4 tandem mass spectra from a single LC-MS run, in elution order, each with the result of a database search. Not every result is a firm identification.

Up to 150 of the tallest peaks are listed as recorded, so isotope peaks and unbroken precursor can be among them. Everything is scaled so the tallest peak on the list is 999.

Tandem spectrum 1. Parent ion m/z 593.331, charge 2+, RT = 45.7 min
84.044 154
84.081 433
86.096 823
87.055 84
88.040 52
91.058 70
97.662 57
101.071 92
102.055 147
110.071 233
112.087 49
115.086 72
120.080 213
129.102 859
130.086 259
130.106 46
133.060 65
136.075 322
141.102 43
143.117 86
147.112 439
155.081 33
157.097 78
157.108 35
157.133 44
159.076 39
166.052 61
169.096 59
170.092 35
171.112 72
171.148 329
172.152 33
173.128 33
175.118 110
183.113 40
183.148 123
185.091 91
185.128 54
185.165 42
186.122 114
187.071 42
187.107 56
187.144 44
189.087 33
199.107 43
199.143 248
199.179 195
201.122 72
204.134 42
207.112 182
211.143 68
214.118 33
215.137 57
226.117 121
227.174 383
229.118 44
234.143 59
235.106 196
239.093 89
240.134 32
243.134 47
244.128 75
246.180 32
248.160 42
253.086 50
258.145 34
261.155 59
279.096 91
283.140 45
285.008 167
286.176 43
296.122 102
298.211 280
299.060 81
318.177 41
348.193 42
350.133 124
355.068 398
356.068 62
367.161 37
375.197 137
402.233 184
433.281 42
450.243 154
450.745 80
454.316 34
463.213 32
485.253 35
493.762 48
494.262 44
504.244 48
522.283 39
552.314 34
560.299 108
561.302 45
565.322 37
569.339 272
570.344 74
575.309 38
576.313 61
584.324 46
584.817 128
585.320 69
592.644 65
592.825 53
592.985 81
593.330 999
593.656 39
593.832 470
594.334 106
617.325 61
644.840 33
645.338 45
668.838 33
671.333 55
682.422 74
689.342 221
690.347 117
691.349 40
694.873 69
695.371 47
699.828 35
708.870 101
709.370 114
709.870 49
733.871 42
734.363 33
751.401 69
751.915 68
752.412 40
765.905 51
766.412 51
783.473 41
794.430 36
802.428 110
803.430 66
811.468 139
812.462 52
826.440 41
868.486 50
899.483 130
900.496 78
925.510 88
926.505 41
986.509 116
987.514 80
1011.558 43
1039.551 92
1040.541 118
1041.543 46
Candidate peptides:
1) RLLAN(+0.98)IEGGNK	fairly confident
PTMs: deamidation on N5; Explained intensity: 42%; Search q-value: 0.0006; Order taken from the database: R1-A4
Annotated peaks:
* 147.11 = y1
* 261.16 = y2
* 318.18 = y3
* 375.20 = y4
* 504.24 = y5
* 617.33 = y6
* 454.32 = b4
* 569.34 = b5
* 682.42 = b6
* 811.47 = b7
* 868.49 = b8
* 925.51 = b9
* 1039.55 = b10
* 129.10 = y1-H2O
* 130.09 = y1-NH3
* 244.13 = y2-NH3
* 552.31 = b5-NH3
* 794.43 = b7-NH3
* 783.47 = a7
* 1011.56 = a10
* 584.32 = p-H2O 2+
* 584.82 = p-NH3 2+
* 593.33 = p 2+
* 298.21 = internal-LLA
* 84.04 = Imm-E-H2O
* 84.08 = Imm-K-NH3
* 86.10 = Imm-L/I
* 87.06 = Imm-N
* 102.06 = Imm-E
* 112.09 = Imm-R-NH3
* 130.11 = y1-H2O 13C
* 570.34 = b5 13C
* 585.32 = p-NH3 2+ 13C
* 593.83 = p 2+ 13C
* 594.33 = p 2+ 13C2
* 926.51 = b9 13C

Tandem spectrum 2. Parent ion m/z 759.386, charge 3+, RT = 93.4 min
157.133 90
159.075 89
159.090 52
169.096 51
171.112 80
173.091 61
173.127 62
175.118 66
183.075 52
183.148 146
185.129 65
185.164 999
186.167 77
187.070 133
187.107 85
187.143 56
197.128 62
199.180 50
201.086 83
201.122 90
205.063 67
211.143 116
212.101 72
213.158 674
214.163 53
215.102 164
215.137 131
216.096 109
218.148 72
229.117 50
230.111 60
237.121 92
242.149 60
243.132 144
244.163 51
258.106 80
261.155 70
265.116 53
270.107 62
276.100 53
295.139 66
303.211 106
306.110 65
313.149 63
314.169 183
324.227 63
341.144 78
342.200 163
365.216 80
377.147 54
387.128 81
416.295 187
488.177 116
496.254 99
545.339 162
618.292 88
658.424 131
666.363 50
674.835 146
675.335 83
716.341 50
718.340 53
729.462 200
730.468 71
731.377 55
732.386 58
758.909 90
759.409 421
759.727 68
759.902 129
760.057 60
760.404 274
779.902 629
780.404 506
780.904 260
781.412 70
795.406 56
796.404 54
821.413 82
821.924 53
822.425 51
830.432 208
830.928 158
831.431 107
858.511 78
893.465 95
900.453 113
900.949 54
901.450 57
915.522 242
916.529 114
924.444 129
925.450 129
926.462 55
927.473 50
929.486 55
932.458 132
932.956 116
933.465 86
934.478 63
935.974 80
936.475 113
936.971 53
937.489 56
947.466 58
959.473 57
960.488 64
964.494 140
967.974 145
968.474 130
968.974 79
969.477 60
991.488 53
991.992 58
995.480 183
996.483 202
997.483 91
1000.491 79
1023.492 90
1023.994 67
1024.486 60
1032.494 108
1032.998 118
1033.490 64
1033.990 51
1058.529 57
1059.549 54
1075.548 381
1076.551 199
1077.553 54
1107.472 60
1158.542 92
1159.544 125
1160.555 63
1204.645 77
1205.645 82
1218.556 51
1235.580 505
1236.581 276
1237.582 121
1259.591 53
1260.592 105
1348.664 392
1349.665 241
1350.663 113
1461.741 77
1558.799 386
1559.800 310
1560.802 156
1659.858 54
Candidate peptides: no confident match

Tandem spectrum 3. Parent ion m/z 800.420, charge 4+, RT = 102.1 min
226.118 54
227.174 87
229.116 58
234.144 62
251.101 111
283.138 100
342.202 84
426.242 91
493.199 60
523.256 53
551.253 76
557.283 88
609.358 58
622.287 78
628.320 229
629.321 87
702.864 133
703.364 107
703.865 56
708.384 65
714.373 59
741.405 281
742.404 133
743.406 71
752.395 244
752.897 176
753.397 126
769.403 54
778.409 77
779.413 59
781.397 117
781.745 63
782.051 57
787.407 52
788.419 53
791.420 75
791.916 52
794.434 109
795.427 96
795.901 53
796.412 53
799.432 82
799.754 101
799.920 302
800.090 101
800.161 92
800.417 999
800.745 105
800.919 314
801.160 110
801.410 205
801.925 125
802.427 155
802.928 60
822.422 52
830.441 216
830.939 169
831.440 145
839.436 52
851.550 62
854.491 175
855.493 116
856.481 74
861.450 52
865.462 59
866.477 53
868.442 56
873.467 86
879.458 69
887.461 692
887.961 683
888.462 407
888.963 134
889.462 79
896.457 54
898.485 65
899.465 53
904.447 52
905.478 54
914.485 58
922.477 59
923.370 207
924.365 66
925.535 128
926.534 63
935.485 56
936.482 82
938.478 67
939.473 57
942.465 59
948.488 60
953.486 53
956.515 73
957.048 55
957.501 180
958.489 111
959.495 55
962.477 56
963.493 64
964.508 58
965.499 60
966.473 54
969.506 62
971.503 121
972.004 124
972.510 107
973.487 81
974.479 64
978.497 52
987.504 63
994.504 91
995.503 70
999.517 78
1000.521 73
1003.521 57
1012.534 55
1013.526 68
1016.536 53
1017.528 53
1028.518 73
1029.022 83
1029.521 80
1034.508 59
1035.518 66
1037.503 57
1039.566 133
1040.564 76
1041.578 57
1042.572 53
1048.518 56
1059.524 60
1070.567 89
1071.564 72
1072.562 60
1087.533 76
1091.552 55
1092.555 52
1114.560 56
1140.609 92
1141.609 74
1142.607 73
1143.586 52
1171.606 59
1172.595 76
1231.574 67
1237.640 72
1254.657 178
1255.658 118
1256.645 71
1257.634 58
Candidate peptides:
1) AINDHAADDIRVLVVGNPANTNALIAMHAAK selected as M+3	leaning
2) AINDHAADDIRVLVVGNPAN(+0.98)TNALIAMHAAK selected as M+2	doubtful
Annotated peaks (first sequence):
* 426.24 = y4
* 557.28 = y5
* 628.32 = y6
* 741.41 = y7
* 854.49 = y8
* 925.54 = y9
* 1039.57 = y10
* 1140.61 = y11
* 1254.66 = y12
* 551.25 = b5
* 622.29 = b6
* 923.37 = b9
* 702.86 = b13 2+
* 752.40 = b14 2+
* 830.44 = b16 2+
* 887.46 = b17 2+
* 971.50 = b19 2+
* 1028.52 = b20 2+
* 1171.61 = b23 2+
* 781.40 = b23 3+
* 1237.64 = y12-NH3
* 523.26 = a5
* 227.17 = internal-LI
* 229.12 = internal-DI
* 283.14 = internal-NPA
* 629.32 = y6 13C
* 703.36 = b13 2+ 13C
* 703.87 = b13 2+ 13C2
* 742.40 = y7 13C
* 743.41 = y7 13C2
* 752.90 = b14 2+ 13C
* 753.40 = b14 2+ 13C2
* 830.94 = b16 2+ 13C
* 831.44 = b16 2+ 13C2
* 855.49 = y8 13C
* 887.96 = b17 2+ 13C
* 888.46 = b17 2+ 13C2
* 888.96 = b17 2+ 13C3
* 924.37 = b9 13C
* 926.53 = y9 13C
* 972.00 = b19 2+ 13C
* 972.51 = b19 2+ 13C2
* 1029.02 = b20 2+ 13C
* 1029.52 = b20 2+ 13C2
* 1040.56 = y10 13C
* 1141.61 = y11 13C
* 1142.61 = y11 13C2
* 1255.66 = y12 13C

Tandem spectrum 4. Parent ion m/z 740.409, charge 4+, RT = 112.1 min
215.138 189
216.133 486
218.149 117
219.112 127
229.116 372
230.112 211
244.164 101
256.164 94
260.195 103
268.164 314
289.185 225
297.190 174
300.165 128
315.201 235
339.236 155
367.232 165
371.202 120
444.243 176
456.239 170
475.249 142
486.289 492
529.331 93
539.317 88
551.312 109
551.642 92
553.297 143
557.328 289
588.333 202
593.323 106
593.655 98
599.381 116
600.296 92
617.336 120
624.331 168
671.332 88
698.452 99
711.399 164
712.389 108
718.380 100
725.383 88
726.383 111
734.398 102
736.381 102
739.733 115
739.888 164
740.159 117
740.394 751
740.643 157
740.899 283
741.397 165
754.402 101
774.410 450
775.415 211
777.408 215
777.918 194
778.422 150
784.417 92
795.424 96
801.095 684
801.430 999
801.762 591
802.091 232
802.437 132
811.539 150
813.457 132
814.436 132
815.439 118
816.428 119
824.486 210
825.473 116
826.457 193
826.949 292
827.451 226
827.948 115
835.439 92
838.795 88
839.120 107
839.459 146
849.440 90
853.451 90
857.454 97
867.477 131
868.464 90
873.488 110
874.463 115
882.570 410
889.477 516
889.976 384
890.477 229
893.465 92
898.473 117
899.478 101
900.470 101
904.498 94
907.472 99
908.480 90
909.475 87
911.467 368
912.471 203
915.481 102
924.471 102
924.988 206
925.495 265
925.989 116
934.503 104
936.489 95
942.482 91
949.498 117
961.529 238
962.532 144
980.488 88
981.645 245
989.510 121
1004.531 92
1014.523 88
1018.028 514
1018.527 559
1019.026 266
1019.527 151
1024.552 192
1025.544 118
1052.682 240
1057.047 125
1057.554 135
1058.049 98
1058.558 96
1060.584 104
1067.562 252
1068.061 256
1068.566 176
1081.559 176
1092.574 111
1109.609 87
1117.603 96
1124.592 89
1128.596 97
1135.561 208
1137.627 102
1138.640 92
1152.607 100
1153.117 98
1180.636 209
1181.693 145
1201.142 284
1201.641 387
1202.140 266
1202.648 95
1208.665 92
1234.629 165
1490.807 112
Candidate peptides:
1) SKVEIPGLVGEAPTKNEALLHWIADAAK selected as M+1	confident
PTMs: none; Explained intensity: 52%; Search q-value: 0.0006; Order taken from the database: S1-K2, P13-K15, N16-E17, A24-D25, A27-K28
Annotated peaks:
* 218.15 = y2
* 289.19 = y3
* 475.25 = y5
* 588.33 = y6
* 774.41 = y7
* 911.47 = y8
* 456.24 = y8 2+
* 1024.55 = y9
* 1137.63 = y10
* 1208.67 = y11
* 726.38 = y13 2+
* 889.48 = y16 2+
* 593.32 = y16 3+
* 924.99 = y17 2+
* 989.51 = y18 2+
* 1018.03 = y19 2+
* 1067.56 = y20 2+
* 1152.61 = y22 2+
* 1201.14 = y23 2+
* 801.10 = y23 3+
* 838.80 = y24 3+
* 216.13 = b2
* 315.20 = b3
* 444.24 = b4
* 557.33 = b5
* 711.40 = b7
* 824.49 = b8
* 1109.61 = b11
* 1180.64 = b12
* 893.47 = y8-H2O
* 297.19 = b3-H2O
* 539.32 = b5-H2O
* 1092.57 = b11-NH3
* 529.33 = a5
* 740.16 = p 4+
* 229.12 = internal-VE
* 268.16 = internal-IPG
* 367.23 = internal-PGLV
* 553.30 = internal-PGLVGE
* 593.66 = y16 3+ 13C
* 775.42 = y7 13C
* 801.43 = y23 3+ 13C
* 801.76 = y23 3+ 13C2
* 802.09 = y23 3+ 13C3
* 889.98 = y16 2+ 13C
* 890.48 = y16 2+ 13C2
* 912.47 = y8 13C
* 925.50 = y17 2+ 13C
* 1018.53 = y19 2+ 13C
* 1019.03 = y19 2+ 13C2
* 1019.53 = y19 2+ 13C3
* 1068.06 = y20 2+ 13C
* 1068.57 = y20 2+ 13C2
* 1153.12 = y22 2+ 13C
* 1201.64 = y23 2+ 13C
* 1202.14 = y23 2+ 13C2
* 1202.65 = y23 2+ 13C3

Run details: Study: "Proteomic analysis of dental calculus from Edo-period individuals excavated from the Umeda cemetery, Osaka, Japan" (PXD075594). Sample conditions: organism: Homo sapiens; material: dental calculus (archaeological). The peptides come from proteins digested with trypsin. These are HCD spectra acquired on Q Exactive Plus.